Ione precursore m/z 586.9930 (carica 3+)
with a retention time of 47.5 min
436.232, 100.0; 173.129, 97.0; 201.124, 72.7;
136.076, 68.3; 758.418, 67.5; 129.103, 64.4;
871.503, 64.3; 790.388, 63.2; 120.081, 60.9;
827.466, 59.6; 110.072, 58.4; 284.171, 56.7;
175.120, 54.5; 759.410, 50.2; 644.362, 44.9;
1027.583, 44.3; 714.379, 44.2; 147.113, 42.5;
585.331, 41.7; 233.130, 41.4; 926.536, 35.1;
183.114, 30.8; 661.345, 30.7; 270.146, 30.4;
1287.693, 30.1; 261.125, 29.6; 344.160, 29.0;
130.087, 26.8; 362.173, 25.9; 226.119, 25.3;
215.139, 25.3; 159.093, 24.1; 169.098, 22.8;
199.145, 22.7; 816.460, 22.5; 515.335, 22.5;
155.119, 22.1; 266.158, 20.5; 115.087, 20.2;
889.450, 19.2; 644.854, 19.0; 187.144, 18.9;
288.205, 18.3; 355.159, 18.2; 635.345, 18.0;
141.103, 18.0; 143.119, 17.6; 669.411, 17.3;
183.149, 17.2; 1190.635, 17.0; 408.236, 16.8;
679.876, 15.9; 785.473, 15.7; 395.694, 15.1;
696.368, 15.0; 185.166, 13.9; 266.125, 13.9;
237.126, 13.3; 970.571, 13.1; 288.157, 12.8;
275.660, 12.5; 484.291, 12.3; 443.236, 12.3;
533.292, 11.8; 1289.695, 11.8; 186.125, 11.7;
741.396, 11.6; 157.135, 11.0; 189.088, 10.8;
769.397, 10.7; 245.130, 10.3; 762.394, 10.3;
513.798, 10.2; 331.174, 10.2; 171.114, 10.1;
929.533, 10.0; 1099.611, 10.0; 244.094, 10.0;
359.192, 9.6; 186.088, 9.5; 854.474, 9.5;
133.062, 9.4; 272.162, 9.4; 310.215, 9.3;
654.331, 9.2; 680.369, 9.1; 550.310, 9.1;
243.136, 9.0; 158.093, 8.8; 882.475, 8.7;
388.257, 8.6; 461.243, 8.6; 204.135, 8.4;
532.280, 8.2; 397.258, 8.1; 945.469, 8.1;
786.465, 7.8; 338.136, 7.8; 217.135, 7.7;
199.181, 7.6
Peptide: LSTVAPYTVLETSIHK
Assignment confidence: confident
Not ruled out: nothing close
Chemical formula: C80H131N19O25; Monoisotopic mass: 1757.9564 Da; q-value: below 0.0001; Neutral mass: 1757.957 Da; Order not fixed by the main ion series: L1-S2, T3-V4
Fragment assignments: Imm-H 110.07 | y1-H2O 129.10 | y1-NH3 130.09 | Imm-Y 136.08 | y1 147.11 | a2 173.13 | b2-H2O 183.11 | b2 201.12 | int. STV-H2O 270.15 | int. TVA 272.16 | y2 284.17 | int. STV 288.16 | int. PYT-H2O 344.16 | int. STVA 359.19 | int. PYT 362.17 | y3 397.26 | int. PYTV 461.24 | y4 484.29 | y5 585.33 | y11-H2O(2+) 635.35 | y11(2+) 644.36 | y12(2+) 679.88 | y6-H2O 696.37 | y6 714.38 | y7 827.47 | y8 926.54 | y9 1027.58 | y10 1190.64 | y11 1287.69
Likely interfering peptide: HQGLPQEVLNENLLR (3+), giving y1 175.12 | b2 266.13 | y2 288.21 | b4 436.23 | y4 515.34 | b6 661.35 | y6 758.42 | b7 790.39 | y7 871.50 | y8 970.57 | y9 1099.61

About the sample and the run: Digestion: trypsin. Fragmentation used: HCD.